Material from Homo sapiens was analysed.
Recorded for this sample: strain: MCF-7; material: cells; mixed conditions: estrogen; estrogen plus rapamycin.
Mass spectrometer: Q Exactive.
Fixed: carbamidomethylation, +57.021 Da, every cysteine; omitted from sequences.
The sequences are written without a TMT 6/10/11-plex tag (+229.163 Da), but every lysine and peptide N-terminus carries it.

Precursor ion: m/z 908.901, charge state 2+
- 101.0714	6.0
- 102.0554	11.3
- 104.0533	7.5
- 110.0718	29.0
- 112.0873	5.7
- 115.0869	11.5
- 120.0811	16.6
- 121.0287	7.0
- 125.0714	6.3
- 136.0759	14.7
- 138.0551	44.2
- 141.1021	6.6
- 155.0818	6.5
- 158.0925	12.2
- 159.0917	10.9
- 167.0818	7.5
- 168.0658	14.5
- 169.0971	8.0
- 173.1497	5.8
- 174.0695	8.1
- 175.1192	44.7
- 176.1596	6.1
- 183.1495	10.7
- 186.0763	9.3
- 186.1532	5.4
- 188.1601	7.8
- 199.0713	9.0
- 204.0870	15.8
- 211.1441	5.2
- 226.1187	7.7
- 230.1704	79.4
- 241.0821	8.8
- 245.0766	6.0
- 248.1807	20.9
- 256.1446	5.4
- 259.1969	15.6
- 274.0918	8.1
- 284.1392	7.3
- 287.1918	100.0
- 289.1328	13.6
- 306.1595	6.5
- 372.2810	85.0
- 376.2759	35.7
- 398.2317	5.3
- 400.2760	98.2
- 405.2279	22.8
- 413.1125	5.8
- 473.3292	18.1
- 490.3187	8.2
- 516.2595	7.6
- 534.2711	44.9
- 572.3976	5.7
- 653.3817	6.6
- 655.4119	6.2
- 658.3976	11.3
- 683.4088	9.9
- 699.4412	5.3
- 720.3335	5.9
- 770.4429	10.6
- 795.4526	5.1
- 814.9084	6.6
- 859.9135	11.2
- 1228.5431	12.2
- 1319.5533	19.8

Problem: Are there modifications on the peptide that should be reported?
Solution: Yes, this peptide carries phosphorylation on S7.

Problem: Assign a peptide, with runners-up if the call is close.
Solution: GLPWSCS[Phospho]ADEVMR, 0.85; or GLPWS[Phospho]CSADEVMR, 0.15
The peaks do not settle the modification site.

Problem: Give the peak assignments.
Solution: 287.19 b1, 400.28 b2, 372.28 a2, 230.17 intact tag, 534.27 y4, 175.12 y1, 405.23 y3, 1319.55 y11-H3PO4, 259.20 a1, 289.13 y2-NH3, 158.09 y1-NH3, 102.06 immonium E, 859.91 precursor-H3PO4^2, 159.09 immonium W, 183.15 int LP-CO, 770.44 b5, 683.41 b4, 516.26 y4-H2O, 104.05 immonium M, 284.14 int PW, 306.16 y2, 655.41 a4, 245.08 int DE, 720.33 y6, 112.09 immonium R-NH3, 256.14 int PW-CO, 211.14 int LP

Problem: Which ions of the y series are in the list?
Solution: y1, y2, y3, y4 and y6.

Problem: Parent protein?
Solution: Heterogeneous nuclear ribonucleoprotein H2 (HNRNPH2, P55795), residues 17 to 29.

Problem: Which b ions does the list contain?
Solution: b1, b2, b4 and b5.